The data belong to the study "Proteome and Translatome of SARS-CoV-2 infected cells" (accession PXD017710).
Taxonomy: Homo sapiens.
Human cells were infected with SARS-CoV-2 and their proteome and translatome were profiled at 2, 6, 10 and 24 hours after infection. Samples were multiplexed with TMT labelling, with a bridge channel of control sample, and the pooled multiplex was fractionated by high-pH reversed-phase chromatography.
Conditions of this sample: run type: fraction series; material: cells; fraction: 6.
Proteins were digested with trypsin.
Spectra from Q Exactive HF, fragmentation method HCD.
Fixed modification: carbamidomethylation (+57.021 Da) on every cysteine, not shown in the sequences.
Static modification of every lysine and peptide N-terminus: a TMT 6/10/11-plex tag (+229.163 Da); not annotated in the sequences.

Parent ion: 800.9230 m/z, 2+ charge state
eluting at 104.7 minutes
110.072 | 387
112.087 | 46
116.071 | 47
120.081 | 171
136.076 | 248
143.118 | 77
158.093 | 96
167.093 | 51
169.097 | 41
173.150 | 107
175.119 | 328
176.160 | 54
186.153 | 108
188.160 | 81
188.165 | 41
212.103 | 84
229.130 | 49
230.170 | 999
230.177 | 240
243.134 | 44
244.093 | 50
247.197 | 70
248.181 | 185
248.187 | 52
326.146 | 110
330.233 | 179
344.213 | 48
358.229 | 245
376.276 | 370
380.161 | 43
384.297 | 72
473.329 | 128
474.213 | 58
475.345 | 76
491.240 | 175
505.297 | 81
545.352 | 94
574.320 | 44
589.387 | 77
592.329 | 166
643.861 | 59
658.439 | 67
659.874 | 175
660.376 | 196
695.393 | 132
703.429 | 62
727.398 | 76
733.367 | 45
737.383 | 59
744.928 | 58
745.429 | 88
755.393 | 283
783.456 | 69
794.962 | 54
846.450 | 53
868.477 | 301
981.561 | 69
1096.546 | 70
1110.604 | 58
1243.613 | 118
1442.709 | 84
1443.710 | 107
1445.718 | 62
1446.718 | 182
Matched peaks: 175.119 is y1, 491.240 is y4, 733.367 is y6, 846.450 is y7, 1096.546 is y9, 1243.613 is y10, 358.229 is b1, 505.297 is b2, 592.329 is b3, 755.393 is b4, 868.477 is b5, 981.561 is b6, 1110.604 is b7, 158.093 is y1-NH3, 229.130 is y2-NH3, 474.213 is y4-NH3, 574.320 is b3-H2O, 737.383 is b4-H2O, 330.233 is a1, 727.398 is a4, 112.087 is Imm-R-NH3, 120.081 is Imm-F, 136.076 is Imm-Y, 230.170 is intact tag
Match: QFSYLIENMAR (secure)
Molecular formula: C69[13C]4H114N17[15N]O20S
Backbone bonds with an ion: 8 of 10
Species: Homo sapiens
Precursor neutral mass: 1599.831 Da